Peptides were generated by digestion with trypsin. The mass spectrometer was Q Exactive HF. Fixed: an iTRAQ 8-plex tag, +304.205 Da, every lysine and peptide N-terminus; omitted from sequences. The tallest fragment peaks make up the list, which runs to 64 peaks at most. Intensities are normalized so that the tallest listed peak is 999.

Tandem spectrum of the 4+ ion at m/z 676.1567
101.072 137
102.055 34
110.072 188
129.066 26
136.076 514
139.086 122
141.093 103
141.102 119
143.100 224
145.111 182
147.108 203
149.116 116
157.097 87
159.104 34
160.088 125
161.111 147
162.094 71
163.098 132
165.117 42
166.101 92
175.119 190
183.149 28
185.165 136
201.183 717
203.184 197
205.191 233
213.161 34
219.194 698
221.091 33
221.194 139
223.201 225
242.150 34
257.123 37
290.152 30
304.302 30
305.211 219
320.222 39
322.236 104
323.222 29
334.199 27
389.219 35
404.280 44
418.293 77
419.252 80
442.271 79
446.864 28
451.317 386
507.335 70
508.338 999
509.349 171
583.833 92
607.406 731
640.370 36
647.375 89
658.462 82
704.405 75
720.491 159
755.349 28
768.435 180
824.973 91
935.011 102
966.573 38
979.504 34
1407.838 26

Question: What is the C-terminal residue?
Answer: That is lysine (K).

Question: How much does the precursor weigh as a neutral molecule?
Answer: Evaluating 4 × (m/z − 1.00728) gives 2700.598 Da.

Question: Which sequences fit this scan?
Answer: {"NKDEALQQLYGLIVGK": "99%"}

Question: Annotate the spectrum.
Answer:
101.072: imm Q
102.055: imm E
136.076: imm Y
305.211: whole tag
419.252: b1
451.317: y1
508.338: y2
583.833: b5++
607.406: y3
640.370: b6++
704.405: b7++
720.491: y4
768.435: b8++
824.973: b9++
935.011: b11++
966.573: b3

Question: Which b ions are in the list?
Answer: b1, b3, b5, b6, b7, b8, b9 and b11.